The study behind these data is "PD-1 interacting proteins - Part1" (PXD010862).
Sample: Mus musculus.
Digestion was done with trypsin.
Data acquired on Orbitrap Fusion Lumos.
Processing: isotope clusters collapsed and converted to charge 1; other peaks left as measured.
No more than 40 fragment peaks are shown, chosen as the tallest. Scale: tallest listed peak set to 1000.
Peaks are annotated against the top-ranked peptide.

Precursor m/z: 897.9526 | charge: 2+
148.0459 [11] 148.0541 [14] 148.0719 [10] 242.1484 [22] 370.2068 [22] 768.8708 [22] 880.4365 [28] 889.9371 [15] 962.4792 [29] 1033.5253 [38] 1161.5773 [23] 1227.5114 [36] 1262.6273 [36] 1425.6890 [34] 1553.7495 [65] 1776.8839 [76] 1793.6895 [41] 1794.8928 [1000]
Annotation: 962.4792 [y9] | 1033.5253 [y10] | 1161.5773 [y11] | 1262.6273 [y12] | 1425.6890 [y13] | 1553.7495 [y14] | 242.1484 [b2] | 370.2068 [b3] | 768.8708 [y14-17^2] | 1794.8928 [parent]
Peptide call: LQQYTQATESSGRTPK
Est. probability: 0.90
Modified residues: none
Formula: C75H123N23O28
Theoretical neutral mass: 1793.8908 Da
Mass error: -0.1 ppm
Backbone bonds with an ion: 6 of 15
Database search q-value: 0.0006
Protein match: Lymphocyte-specific protein 1 (Lsp1, P19973)
Position in protein: 222-237
Neutral mass: 1793.891 Da
Order not shown by the fragments: L1-Q2, T8-K16